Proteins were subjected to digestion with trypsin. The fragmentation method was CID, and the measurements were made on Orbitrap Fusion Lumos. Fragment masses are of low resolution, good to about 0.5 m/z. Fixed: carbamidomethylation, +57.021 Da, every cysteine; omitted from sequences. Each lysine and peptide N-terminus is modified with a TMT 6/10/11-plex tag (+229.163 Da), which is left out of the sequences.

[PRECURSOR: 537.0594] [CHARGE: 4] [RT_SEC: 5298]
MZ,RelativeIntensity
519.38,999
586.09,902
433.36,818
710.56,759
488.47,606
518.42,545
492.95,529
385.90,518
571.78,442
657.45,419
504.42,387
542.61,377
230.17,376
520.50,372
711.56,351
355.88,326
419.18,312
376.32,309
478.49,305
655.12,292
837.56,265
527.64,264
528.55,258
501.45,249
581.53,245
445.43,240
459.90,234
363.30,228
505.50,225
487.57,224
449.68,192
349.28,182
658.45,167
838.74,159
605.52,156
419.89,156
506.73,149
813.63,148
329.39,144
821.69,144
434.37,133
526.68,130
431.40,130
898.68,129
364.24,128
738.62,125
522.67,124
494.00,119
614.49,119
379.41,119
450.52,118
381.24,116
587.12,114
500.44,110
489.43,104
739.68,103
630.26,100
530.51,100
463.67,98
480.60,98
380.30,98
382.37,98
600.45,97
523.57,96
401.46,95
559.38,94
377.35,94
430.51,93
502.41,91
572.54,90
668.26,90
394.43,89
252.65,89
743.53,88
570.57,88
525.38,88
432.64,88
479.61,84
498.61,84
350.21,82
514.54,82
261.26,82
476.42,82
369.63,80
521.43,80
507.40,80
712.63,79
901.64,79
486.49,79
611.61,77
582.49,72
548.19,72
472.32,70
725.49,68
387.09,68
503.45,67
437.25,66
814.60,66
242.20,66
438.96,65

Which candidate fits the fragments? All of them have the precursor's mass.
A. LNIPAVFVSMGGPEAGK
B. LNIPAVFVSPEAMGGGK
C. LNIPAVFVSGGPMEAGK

C, i.e. LNIPAVFVSGGPMEAGK. Matched b and y ions per candidate: 13 for A, 10 for B and 15 for C.

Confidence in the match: very high
Explained peaks: y(1) = 376.32 | y(1) 13C = 377.35 | y(2) = 433.36 | y(2) 13C = 434.37 | y(3)-H2O = 486.49 | y(8)(2+) = 488.47 | y(3) = 504.42 | b(8)(2+) = 542.61 | b(3) = 570.57 | y(10)(2+) = 581.53 | b(9)(2+) = 586.09 | b(10)(2+) = 614.49 | y(11)(2+) = 655.12 | b(5) = 738.62 | b(14)(2+) = 821.69 | b(6) = 837.56 | b(6) 13C = 838.74